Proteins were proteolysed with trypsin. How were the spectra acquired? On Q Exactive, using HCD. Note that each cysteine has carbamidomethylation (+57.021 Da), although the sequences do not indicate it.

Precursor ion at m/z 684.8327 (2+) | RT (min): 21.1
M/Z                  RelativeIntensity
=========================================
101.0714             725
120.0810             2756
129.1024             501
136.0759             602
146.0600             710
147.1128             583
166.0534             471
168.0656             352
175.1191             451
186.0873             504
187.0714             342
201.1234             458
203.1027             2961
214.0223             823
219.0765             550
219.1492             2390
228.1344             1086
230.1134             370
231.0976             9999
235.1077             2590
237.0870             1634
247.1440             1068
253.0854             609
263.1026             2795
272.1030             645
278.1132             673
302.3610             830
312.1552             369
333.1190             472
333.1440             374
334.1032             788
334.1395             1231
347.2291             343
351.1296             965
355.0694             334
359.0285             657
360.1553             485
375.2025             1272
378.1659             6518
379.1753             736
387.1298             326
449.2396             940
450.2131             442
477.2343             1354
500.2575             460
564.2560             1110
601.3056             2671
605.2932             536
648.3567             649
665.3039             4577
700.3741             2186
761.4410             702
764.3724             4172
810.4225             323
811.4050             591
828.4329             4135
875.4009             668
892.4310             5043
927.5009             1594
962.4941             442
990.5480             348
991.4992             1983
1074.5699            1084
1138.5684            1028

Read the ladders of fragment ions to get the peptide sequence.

Precursor m/z = 684.8327, charge = 2+, neutral mass = 1367.651 Da.

With water plus a proton (19.018) as the starting point, the y ladder from the C-terminus reads:
y1 175.1191: +156.1013 = R
y3 379.1753: +204.0562 = possibly G + M(+15.99)
y4 450.2131: +71.0378 = A
y5 564.2560: +114.0429 = N
y6 665.3039: +101.0479 = T
y7 764.3724: +99.0685 = V
y8 892.4310: +128.0586 = Q
y9 991.4992: +99.0682 = V
y10 1138.5684: +147.0692 = F
Remainder from the last y ion to MH+: 230.09 = possibly E + T, or M + V

b ladder from the N-terminus, baseline proton = 1.007:
b2 231.0976: +230.0903 = possibly E + T, or M + V
b3 378.1659: +147.0683 = F
b4 477.2343: +99.0684 = V
b5 605.2932: +128.0589 = Q

Reading, N- to C-terminus: [gap 230.0903]FVQVTNA[gap 204.0562]R (unresolved stretches are given as masses).

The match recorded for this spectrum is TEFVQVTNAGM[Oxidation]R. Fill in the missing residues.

230.0903: TE, 230.090 by calculation
204.0562: GM[Oxidation], 204.057 by calculation
Total: 1367.650 Da calculated, 1367.651 Da from the precursor.

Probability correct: 99%
Interpreted peaks:
ion	m/z
imm. Q	101.0714
imm. F	120.0810
y1	175.1191
internal NA	186.0873
internal VT	201.1234
a2	203.1027
internal FV-CO	219.1492
internal VQ	228.1344
b2	231.0976
internal FV	247.1440
b3-H2O	360.1553
internal FVQ	375.2025
b3	378.1659
y3	379.1753
a4	449.2396
y4	450.2131
b4	477.2343
y5-CH4SO	500.2575
y5	564.2560
y6-CH4SO	601.3056
b5	605.2932
y6	665.3039
y7-CH4SO	700.3741
y7	764.3724
y8-CH4SO	828.4329
y8-NH3	875.4009
y8	892.4310
y9-CH4SO	927.5009
y9	991.4992
y10-CH4SO	1074.5699
y10	1138.5684